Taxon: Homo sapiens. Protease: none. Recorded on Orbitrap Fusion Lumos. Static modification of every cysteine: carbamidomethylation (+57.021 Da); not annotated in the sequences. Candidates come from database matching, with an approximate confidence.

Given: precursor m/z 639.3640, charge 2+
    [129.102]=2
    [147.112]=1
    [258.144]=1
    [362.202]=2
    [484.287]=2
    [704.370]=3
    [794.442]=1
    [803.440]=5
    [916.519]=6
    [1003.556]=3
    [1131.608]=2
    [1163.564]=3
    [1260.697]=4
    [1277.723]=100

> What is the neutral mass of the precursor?
(m/z − 1.00728) × 2 = 1276.713 Da.

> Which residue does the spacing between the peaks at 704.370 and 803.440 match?
They sit 99.070 apart, and that matches valine (V) (residue mass 99.068).

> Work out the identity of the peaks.
147.112 (y1) | 362.202 (y3) | 794.442 (y7) | 484.287 (b4) | 704.370 (b6) | 803.440 (b7) | 916.519 (b8) | 1003.556 (b9) | 1131.608 (b10) | 129.102 (y1-H2O) | 258.144 (y2-NH3) | 1277.723 (precursor)

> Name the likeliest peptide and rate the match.
1. RVLDGYVISQK	0.99

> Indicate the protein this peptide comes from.
Centrosomal protein of 97 kDa (CEP97, Q8IW35), residues 231 to 241.